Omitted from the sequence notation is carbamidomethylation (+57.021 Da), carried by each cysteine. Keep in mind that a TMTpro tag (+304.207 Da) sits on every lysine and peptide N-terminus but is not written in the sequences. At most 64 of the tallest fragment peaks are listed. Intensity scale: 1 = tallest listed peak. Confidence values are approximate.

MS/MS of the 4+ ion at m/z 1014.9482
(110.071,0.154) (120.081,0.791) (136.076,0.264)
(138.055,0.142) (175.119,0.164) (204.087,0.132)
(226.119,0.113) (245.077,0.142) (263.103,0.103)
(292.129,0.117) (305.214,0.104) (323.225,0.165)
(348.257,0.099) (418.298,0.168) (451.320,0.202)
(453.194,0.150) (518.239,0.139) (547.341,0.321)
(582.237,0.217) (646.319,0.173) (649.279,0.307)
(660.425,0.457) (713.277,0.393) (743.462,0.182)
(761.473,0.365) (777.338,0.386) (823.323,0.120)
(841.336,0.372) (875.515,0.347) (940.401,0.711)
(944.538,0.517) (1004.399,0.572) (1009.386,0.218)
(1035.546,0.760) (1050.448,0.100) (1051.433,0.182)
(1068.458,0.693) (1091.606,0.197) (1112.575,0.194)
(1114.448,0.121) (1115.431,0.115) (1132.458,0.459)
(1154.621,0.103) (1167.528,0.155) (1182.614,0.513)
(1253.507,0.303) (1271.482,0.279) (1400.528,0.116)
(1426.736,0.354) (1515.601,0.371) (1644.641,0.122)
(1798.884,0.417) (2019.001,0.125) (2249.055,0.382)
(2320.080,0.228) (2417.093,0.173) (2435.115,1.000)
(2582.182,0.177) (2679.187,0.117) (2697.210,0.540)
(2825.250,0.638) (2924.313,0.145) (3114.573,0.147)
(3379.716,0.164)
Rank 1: LEITNCFPFPQHTEDDADFDEVQYQMEMM(+15.99)R (possible, 60%); alternatively LEITNCFPFPQHTEDDADFDEVQYQMEM(+15.99)MR (unlikely, 35%)
Precursor neutral mass: 4055.764 Da
Identified fragments (first sequence): 110.071 imm. H | 120.081 imm. F | 136.076 imm. Y | 175.119 y1 | 226.119 int(PQ) | 245.077 int(ED) | 263.103 int(DF) | 292.129 int(QY) | 305.214 intact tag | 418.298 b1 | 453.194 y3 | 518.239 y4-CH4SO | 547.341 b2 | 582.237 y4 | 649.279 y5-CH4SO | 660.425 b3 | 713.277 y5 | 743.462 b4-H2O | 761.473 b4 | 777.338 y6-CH4SO | 823.323 y6-H2O | 841.336 y6 | 875.515 b5 | 940.401 y7-CH4SO | 1004.399 y7 | 1035.546 b6 | 1068.458 y8-CH4SO | 1114.448 y8-H2O | 1115.431 y8-NH3 | 1132.458 y8 | 1154.621 a7 | 1167.528 y9-CH4SO | 1182.614 b7 | 1426.736 b9 | 2019.001 b14 | 2249.055 b16 | 2320.080 b17 | 2417.093 b18-H2O | 2435.115 b18 | 2582.182 b19 | 2679.187 b20-H2O | 2697.210 b20

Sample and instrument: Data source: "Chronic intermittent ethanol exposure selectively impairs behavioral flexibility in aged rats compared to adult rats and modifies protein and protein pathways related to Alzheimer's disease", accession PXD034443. The sample was sourced from Rattus norvegicus. Sample conditions: material: hippocampus; time: young adult (8 weeks old at start); tmt mix: ethanol gavage and water gavage rats; fraction: 20. Peptides were produced with trypsin as the protease. The data come from Q Exactive HF.